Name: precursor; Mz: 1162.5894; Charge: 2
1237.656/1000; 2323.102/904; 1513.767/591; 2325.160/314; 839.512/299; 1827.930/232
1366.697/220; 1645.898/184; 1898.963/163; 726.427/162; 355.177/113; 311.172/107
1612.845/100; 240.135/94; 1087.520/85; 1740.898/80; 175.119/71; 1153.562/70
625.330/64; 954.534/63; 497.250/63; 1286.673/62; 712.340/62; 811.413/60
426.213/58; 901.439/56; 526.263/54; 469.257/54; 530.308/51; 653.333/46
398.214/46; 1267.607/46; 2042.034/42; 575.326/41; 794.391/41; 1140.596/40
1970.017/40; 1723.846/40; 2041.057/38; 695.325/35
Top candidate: WPAAASQVFEPGEDLPVGQAVR (prob. 99%)
Modified residues: none | Elemental formula: C105H158N28O32 | Theoretical neutral mass: 2323.1597 Da | Precursor error: +2.0 ppm | Bonds covered: 15 of 21 | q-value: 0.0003 | Protein: Xylulose kinase (xylB3, A0ABY3Z861) | Neutral mass: 2323.164 Da
Peak annotations: y1 +R = 175.12, y5 = 530.31, y7 +PV = 726.43, y8 +L = 839.51, y9 +D = 954.53, y11 +GE = 1140.60, y12 +P = 1237.66, y13 +E = 1366.70, y14 +F = 1513.77, y15 +V = 1612.85, y16 +Q = 1740.90, y17 +S = 1827.93, y18 +A = 1898.96, y19 +A = 1970.02, y20 +A = 2041.06, b3 +WPA = 355.18, b4 +A = 426.21, b5 +A = 497.25, b7 +SQ = 712.34, b8 +V = 811.41, b10 +FE = 1087.52, y16-17 = 1723.85, b7-17 = 695.33, b8-17 = 794.39, a5 = 469.26, int(PAA) = 240.14, int(PAAA) = 311.17, int(PAAASQ) = 526.26

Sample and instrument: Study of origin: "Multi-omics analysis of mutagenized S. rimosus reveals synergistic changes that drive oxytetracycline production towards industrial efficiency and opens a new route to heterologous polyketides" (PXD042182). The biological material was derived from Streptomyces rimosus subsp. rimosus. Sample details: material: cells. The peptides come from proteins digested with trypsin. MS/MS acquired on Q Exactive HF. Note that fragments of known charge are reported as if singly charged.